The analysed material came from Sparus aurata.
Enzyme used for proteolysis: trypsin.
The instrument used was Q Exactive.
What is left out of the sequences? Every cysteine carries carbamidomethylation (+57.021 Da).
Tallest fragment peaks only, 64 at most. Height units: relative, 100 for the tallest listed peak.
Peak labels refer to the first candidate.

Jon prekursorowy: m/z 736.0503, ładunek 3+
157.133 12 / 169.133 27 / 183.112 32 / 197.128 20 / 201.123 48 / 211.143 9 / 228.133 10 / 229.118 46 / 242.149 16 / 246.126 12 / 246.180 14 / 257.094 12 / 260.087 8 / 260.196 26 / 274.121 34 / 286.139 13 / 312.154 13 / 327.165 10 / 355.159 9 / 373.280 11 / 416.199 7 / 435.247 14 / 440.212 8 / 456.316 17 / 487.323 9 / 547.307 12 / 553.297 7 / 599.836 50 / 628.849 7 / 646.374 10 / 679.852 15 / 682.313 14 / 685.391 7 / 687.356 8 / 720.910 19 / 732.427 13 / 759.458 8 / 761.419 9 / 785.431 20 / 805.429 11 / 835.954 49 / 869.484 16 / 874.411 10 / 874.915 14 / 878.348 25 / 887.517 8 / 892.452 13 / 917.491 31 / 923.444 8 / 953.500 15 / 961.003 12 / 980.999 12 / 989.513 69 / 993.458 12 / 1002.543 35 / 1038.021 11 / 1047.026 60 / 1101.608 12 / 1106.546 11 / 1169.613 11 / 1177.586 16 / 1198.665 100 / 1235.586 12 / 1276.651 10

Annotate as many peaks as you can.
260.196 y2 +LK; 373.280 y3 +L; 487.323 y4 +N; 628.849 y10^2+; 685.391 y11^2+ +I; 720.910 y12^2+ +A; 785.431 y13^2+ +E; 835.954 y14^2+ +T; 917.491 y15^2+ +Y; 961.003 y16^2+ +S; 989.513 y17^2+ +G; 1047.026 y18^2+ +D; 229.118 b2 +LD; 286.139 b3 +G; 1106.546 b10; 980.999 y17-NH3^2+; 1038.021 y18-H2O^2+; 355.159 b4-H2O; 201.123 a2; 260.087 int(DGS)

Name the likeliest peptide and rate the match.
LDGSYTEAIRQNEELNLLK
Match probability: 99%
Alternatives: none
Likely co-fragmented peptide: ICPVDQLVTEAVK/2 at m/z 736.40, with 246.180 y2; 274.121 b2; 547.307 y5; 646.374 y6; 759.458 y7; 887.517 y8; 1002.543 y9; 1101.608 y10; 1198.665 y11